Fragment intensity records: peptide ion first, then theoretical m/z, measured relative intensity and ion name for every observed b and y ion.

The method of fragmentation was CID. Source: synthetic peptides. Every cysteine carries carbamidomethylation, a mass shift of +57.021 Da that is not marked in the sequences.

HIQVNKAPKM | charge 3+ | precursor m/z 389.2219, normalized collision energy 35
150.058:40 y_1; 188.107:1 y_3^2; 190.108:1 b_3^2; 223.625:34 y_4^2; 251.150:37 b_2; 278.153:12 y_2
287.673:9 y_5^2; 296.664:13 b_5^2; 344.694:12 y_6^2; 375.206:94 y_3; 379.209:46 b_3; 396.230:15 b_7^2
444.756:32 b_8^2; 446.243:40 y_4; 458.258:62 y_8^2; 478.277:31 b_4; 508.804:100 b_9^2; 514.800:21 y_9^2
574.338:18 y_5; 592.320:19 b_5; 688.381:6 y_6; 720.415:7 b_6; 791.452:7 b_7

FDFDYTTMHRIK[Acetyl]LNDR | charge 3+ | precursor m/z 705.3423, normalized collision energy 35
263.103:14 b_2; 404.189:2 y_3; 410.171:3 b_3; 478.785:18 y_7^2; 517.273:4 y_4; 525.198:16 b_4
547.315:24 y_8^2; 612.835:14 y_9^2; 657.782:8 b_10^2; 663.359:20 y_10^2; 687.378:22 y_5; 688.261:18 b_5
714.324:36 b_11^2; 789.309:2 b_6; 795.414:87 y_12^2; 799.377:4 b_12^2; 800.462:7 y_6; 852.928:75 y_13^2
855.919:2 b_13^2; 890.357:4 b_7; 912.941:1 b_14^2; 926.462:100 y_14^2; 970.454:32 b_15^2; 983.976:36 y_15^2
1021.397:2 b_8; 1093.623:2 y_8; 1158.456:2 b_9

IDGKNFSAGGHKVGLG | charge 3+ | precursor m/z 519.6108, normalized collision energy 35
189.123:1 y_2; 229.118:8 b_2; 286.140:1 b_3; 305.687:13 y_6^2; 334.198:8 y_7^2; 338.177:3 b_6^2
345.213:4 y_4; 362.709:19 y_8^2; 381.693:3 b_7^2; 398.227:12 y_9^2; 414.235:3 b_4; 417.211:5 b_8^2
441.743:13 y_10^2; 445.722:6 b_9^2; 473.308:17 y_5; 474.233:8 b_10^2; 528.278:3 b_5; 542.762:5 b_11^2
572.299:18 y_12^2; 606.810:5 b_12^2; 610.367:9 y_6; 636.346:6 y_13^2; 656.344:14 b_13^2; 664.857:100 y_14^2
667.389:17 y_7; 675.346:8 b_6; 684.855:22 b_14^2; 722.371:69 y_15^2; 724.410:12 y_8; 741.397:6 b_15^2
762.378:4 b_7; 795.447:8 y_9; 833.415:4 b_8; 882.479:3 y_10; 890.437:1 b_9; 947.458:1 b_10